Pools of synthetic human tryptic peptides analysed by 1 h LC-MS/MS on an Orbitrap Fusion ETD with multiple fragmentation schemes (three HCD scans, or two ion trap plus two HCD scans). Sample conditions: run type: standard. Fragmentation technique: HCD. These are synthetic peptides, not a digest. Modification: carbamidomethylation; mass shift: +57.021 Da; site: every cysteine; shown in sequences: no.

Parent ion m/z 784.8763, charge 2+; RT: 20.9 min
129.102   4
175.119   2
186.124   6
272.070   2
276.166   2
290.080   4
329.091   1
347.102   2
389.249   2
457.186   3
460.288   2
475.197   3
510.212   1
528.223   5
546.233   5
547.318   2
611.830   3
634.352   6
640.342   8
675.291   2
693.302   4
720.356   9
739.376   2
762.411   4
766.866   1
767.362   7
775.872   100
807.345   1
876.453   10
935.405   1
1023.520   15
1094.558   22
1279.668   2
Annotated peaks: 175.119 = y1 | 186.124 = internal GK | 272.070 = b2-H2O | 276.166 = y2 | 290.080 = b2 | 329.091 = b3-H2O | 347.102 = b3 | 389.249 = y3 | 457.186 = b4-H2O | 460.288 = y4 | 475.197 = b4 | 528.223 = b5-H2O | 546.233 = b5 | 547.318 = y5 | 611.830 = y11²⁺ | 634.352 = y6 | 640.342 = y12²⁺ | 675.291 = b6-H2O | 693.302 = b6 | 720.356 = y13²⁺ | 762.411 = y7 | 775.872 = parent-H2O²⁺ | 807.345 = b7 | 876.453 = y8 | 935.405 = b8 | 1023.520 = y9 | 1094.558 = y10 | 1279.668 = y12
Ranked matches:
1. ECGKAFNQSSALTR (prob. 0.99)
PTMs: only the fixed ones | Elemental formula: C64H105N21O23S | Monoisotopic mass: 1567.7413 Da | Precursor error: -2.1 ppm | Order taken from the database: none